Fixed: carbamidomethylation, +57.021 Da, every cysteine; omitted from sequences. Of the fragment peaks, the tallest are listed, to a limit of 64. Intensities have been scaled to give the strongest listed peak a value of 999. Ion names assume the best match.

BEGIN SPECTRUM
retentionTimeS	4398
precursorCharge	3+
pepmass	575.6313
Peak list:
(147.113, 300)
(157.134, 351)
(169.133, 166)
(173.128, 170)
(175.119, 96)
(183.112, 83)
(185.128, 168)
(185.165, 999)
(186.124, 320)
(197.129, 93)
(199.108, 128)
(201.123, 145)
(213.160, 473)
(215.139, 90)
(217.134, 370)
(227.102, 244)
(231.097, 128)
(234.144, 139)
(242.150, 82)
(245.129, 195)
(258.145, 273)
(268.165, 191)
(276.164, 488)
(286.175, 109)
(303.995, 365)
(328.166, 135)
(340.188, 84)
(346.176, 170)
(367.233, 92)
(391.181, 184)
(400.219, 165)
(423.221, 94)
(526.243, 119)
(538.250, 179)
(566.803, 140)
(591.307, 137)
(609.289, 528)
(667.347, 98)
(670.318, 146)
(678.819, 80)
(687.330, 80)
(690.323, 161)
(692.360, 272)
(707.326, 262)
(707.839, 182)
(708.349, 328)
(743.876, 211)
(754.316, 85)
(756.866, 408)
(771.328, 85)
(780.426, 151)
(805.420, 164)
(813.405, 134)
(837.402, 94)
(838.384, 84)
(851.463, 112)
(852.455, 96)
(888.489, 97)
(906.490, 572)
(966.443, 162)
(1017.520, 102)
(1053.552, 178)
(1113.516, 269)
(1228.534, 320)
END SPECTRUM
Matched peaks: 185.165: a2, 609.289: y5, 213.160: b2, 756.866: y13++, 708.349: y6, 186.124: internal-GK, 1228.534: y10, 147.113: y1, 258.145: y2-H2O, 1113.516: y9, 707.326: y12++, 391.181: y3, 538.250: y4, 400.219: internal-VGKN[+0.9840], 966.443: y8, 670.318: y11-NH3++, 813.405: y14++, 1017.520: b9, 888.489: b8, 837.402: y7, 678.819: y11++
Candidate: VLVGKN[+0.9840]FEEVAFDEK
How sure: confident, 98%
PTMs: deamidation on N6
Elemental formula: C79H121N17O26
Theoretical neutral mass: 1723.8669 Da
Cleavages seen: 13 of 14
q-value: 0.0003
Taxon: Bos taurus

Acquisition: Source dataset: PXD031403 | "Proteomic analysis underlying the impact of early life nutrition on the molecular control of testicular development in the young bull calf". Sample from Bos taurus. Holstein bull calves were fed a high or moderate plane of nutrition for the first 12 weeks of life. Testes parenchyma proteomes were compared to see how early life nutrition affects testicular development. Testis tissue homogenized, digested with PreOmics iST kit; label-free DDA on Q Exactive HF-X with M-Class UPLC, C18 column, 85 min gradient. The sample: material: testes parenchyma. Cleavage enzyme: trypsin. Spectra were acquired by HCD fragmentation.